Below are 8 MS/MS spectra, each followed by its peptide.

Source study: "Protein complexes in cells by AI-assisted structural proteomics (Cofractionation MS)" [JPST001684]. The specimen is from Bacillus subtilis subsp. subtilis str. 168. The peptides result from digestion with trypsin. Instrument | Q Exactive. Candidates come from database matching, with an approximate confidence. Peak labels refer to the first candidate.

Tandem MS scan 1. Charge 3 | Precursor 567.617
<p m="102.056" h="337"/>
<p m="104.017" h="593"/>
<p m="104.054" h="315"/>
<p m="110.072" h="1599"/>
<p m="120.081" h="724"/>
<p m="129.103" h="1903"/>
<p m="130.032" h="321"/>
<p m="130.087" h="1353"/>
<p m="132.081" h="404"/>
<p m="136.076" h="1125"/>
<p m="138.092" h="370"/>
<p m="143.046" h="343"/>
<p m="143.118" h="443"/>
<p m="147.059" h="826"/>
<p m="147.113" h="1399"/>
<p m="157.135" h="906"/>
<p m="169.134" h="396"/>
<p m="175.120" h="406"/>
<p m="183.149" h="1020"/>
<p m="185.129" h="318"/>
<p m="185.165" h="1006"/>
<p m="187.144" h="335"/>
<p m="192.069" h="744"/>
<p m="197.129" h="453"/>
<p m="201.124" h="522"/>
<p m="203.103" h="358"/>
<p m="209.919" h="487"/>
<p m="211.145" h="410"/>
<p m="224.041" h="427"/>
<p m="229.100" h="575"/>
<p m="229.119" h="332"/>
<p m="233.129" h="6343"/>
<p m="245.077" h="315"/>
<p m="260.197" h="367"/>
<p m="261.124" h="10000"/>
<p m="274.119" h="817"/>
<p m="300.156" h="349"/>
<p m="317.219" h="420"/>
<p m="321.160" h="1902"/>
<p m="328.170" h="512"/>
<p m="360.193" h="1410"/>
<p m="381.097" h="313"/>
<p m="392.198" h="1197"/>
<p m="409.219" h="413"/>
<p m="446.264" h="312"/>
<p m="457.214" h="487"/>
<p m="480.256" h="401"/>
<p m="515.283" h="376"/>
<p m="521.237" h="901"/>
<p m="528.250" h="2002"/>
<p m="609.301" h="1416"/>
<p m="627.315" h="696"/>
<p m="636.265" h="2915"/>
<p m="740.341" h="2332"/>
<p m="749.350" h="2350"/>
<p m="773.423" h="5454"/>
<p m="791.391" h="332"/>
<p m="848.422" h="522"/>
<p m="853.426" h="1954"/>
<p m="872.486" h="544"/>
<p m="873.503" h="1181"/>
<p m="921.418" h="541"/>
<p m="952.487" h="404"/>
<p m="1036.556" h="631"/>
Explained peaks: {"y1": 147.11, "y2": 321.16, "y3": 392.20, "y4": 521.24, "y4²⁺": 261.12, "y5": 636.27, "y6": 749.35, "y7": 848.42, "b2": 201.12, "b4": 409.22, "b5": 480.26, "b6": 609.30, "b7": 740.34, "b8": 853.43, "b9": 952.49, "y1-H2O": 129.10, "y1-NH3": 130.09, "int IA-CO": 157.14, "int IA": 185.13, "int ID": 229.12, "int DE": 245.08, "imm E": 102.06, "imm M": 104.05, "imm H": 110.07}
Peptide candidates:
- SIAHAEMLVIDEAC[+71.0371]K 0.90

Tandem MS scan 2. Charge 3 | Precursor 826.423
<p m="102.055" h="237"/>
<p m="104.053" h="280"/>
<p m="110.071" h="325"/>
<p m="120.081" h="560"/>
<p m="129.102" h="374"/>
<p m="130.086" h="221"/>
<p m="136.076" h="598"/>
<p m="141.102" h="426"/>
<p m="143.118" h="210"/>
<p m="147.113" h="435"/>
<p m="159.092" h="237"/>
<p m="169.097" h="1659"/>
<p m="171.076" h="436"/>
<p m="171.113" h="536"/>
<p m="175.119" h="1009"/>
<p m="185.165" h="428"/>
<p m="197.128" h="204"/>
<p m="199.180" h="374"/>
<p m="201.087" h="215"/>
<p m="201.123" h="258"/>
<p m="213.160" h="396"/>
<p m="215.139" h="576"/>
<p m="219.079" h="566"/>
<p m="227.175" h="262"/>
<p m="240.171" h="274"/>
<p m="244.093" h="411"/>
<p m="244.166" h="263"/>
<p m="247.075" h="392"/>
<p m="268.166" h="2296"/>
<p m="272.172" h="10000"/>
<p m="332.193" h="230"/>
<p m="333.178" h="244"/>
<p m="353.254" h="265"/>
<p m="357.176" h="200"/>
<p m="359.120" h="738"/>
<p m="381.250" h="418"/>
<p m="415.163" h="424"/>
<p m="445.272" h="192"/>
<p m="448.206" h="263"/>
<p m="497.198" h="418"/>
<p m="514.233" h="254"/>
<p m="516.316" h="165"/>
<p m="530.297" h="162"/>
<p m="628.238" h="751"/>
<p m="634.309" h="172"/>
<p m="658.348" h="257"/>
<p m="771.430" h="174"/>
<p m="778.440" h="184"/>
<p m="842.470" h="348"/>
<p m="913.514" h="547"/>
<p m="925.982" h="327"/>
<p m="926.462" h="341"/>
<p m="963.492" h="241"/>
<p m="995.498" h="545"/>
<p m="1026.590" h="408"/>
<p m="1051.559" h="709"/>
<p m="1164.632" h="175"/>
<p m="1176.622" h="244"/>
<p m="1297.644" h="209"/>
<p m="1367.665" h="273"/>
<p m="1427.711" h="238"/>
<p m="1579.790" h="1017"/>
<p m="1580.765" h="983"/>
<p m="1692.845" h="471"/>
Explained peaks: {"y1": 175.12, "y2": 272.17, "y16²⁺": 925.98, "b2": 247.08, "b4": 415.16, "b5": 514.23, "a2": 219.08, "int PAV": 268.17, "int PAVL": 381.25, "imm E": 102.06, "imm M": 104.05}
Peptide candidates:
- DMPAVLPEGLVIGC[+71.0371]IPEREDPR 0.90

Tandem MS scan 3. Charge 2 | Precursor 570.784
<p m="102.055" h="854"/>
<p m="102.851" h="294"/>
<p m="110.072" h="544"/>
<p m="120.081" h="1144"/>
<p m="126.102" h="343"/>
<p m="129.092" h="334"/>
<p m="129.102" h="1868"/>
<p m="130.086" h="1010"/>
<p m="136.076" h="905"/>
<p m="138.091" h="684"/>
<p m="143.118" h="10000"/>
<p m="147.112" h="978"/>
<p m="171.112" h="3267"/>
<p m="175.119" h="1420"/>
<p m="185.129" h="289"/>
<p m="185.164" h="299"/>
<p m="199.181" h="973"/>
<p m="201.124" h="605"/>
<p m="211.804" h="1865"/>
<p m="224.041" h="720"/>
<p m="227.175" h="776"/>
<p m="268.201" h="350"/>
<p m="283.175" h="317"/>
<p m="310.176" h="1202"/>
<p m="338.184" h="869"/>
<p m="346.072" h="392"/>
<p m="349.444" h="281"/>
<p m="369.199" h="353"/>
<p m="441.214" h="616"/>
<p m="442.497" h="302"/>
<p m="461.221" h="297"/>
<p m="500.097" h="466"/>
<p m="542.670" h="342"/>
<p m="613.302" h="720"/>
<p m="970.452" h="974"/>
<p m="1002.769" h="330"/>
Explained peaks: {"y1": 147.11, "y2": 310.18, "y3": 441.21, "y5": 613.30, "y8": 970.45, "b2": 171.11, "y1-H2O": 129.10, "y1-NH3": 130.09, "a2": 143.12, "int IA": 185.13, "imm E": 102.06, "imm Y": 136.08}
Peptide candidates:
- GIEDIATMYK 0.99

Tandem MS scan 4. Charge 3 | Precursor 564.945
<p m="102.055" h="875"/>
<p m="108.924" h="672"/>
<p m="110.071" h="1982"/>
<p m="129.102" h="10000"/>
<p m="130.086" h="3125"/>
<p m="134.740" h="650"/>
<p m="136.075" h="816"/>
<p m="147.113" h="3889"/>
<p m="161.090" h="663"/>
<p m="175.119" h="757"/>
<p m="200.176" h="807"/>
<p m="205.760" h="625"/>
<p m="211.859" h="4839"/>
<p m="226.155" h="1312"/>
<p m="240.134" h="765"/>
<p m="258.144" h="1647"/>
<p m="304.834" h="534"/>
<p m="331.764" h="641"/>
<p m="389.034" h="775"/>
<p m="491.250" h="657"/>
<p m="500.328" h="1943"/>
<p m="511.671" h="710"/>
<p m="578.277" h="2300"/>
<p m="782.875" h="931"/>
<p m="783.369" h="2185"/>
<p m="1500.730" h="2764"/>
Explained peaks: {"y1": 147.11, "y4": 491.25, "y5": 578.28, "y14²⁺": 782.88, "b2": 226.16, "y1-H2O": 129.10, "y1-NH3": 130.09, "y2-H2O": 258.14, "y14-CH4SO": 1500.73, "imm E": 102.06}
Peptide candidates:
- KPGM[Oxidation]SRDDLVSTNEK 0.90

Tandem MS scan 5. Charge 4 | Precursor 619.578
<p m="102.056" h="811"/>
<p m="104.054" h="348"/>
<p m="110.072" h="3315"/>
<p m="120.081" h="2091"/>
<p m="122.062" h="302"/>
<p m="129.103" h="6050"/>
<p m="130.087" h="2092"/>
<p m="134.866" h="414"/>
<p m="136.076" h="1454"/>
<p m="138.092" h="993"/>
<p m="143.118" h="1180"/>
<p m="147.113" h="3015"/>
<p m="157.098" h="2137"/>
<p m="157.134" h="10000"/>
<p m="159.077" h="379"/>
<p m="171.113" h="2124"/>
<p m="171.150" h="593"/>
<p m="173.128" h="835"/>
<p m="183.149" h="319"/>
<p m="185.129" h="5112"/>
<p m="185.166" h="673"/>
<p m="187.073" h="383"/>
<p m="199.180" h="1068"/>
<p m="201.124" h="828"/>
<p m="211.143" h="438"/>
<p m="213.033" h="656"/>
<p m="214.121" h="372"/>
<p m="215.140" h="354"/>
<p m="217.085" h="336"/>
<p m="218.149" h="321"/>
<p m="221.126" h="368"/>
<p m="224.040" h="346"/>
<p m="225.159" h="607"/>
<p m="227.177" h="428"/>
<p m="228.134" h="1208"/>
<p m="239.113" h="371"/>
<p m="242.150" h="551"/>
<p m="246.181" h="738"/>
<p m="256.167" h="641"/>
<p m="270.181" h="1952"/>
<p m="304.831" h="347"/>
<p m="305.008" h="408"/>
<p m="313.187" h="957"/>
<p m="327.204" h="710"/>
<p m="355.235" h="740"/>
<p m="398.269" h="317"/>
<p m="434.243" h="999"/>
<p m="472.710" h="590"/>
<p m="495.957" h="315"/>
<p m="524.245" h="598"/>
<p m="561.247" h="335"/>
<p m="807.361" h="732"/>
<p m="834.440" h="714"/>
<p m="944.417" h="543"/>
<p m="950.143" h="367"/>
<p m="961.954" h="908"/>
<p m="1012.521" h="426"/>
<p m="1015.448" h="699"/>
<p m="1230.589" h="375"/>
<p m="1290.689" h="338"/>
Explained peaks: {"y1": 147.11, "y2": 246.18, "y4": 434.24, "y7": 807.36, "y8": 944.42, "y8²⁺": 472.71, "y9": 1015.45, "b2": 185.13, "b4": 355.24, "y1-H2O": 129.10, "y1-NH3": 130.09, "b20-H2O²⁺": 1012.52, "a2": 157.13, "int IG-CO": 143.12, "int GV": 157.10, "int IG": 171.11, "int IS-CO": 173.13, "int LI-CO": 199.18, "int IS": 201.12, "int IT": 215.14, "int LI": 227.18, "int GVV": 256.17, "int IGV": 270.18, "int GVVG": 313.19, "imm E": 102.06, "imm M": 104.05, "imm H": 110.07}
Peptide candidates:
- ALIGVVGISEHGITIAHEEDGMVK 0.90

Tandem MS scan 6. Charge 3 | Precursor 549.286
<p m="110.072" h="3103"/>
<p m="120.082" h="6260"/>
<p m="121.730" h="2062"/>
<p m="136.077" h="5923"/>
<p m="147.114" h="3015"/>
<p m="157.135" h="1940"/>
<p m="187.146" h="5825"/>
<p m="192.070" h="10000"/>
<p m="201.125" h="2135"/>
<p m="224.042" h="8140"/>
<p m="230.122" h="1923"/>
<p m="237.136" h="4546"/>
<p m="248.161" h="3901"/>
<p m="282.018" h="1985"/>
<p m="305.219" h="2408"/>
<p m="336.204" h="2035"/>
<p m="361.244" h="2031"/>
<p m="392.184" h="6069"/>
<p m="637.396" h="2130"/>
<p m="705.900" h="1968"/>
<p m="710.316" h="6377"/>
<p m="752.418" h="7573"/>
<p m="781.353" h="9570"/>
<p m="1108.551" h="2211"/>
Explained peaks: {"y1": 147.11, "y2": 248.16, "y3": 361.24, "y5": 637.40, "y6": 752.42, "b2": 237.14, "b3": 336.20, "b7": 710.32, "b8": 781.35, "int LDY": 392.18, "imm H": 110.07, "imm Y": 136.08}
Peptide candidates:
- VHVGDSDALDYLITK 0.99

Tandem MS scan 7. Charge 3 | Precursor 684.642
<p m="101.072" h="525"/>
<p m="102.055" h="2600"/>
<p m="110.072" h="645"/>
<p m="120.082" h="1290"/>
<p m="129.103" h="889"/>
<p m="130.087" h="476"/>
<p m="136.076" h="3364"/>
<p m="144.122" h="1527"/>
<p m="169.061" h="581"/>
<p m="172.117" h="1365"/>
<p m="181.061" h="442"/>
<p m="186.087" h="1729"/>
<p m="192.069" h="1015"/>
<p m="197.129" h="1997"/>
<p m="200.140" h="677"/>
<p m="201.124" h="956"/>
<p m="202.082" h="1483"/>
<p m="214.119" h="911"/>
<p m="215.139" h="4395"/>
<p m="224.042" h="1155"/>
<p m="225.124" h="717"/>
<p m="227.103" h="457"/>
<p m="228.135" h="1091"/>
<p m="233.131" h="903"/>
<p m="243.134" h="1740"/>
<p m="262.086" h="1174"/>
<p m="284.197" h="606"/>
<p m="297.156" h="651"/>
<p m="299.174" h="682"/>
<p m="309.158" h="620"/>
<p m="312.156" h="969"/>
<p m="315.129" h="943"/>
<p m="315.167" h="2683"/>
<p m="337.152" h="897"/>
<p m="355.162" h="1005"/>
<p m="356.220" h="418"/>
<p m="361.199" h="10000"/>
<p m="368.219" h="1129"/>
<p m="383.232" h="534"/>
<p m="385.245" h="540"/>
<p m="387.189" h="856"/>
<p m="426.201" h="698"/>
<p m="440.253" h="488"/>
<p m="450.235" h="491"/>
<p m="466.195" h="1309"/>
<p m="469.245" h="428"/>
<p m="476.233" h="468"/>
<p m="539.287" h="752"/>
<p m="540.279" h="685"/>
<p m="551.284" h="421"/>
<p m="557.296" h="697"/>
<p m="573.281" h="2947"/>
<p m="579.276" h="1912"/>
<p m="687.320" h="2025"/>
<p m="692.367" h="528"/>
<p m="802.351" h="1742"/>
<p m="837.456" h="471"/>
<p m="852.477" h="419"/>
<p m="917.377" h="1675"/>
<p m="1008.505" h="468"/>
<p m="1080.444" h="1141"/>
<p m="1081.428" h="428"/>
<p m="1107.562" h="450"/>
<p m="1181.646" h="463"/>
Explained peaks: {"y2": 361.20, "y3": 476.23, "y4": 573.28, "y5": 687.32, "y6": 802.35, "y7": 917.38, "y8": 1080.44, "b3": 284.20, "int IGQ": 299.17, "int GQE": 315.13, "imm Q": 101.07, "imm E": 102.06, "imm Y": 136.08}
Peptide candidates:
- GIIGQEINM[Oxidation]YDDNPDWR 0.99

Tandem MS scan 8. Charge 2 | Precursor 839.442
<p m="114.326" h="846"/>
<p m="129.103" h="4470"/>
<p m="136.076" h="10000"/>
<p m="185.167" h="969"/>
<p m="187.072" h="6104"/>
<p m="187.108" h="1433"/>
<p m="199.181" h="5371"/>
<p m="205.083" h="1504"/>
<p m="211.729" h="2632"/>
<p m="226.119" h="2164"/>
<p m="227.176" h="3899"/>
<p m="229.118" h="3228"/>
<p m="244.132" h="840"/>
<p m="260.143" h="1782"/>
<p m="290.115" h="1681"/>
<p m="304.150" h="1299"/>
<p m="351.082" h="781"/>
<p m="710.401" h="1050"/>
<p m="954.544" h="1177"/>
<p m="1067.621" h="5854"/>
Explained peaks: {"y2": 205.08, "y3": 304.15, "b2": 227.18, "b8": 954.54, "b9": 1067.62, "y2-H2O": 187.07, "a2": 199.18, "int SV": 187.11, "int GSV-H2O": 226.12, "int VE": 229.12, "int GSV": 244.13, "int MK": 260.14, "imm Y": 136.08}
Peptide candidates:
- IIMKPLEELYGSVEG 0.90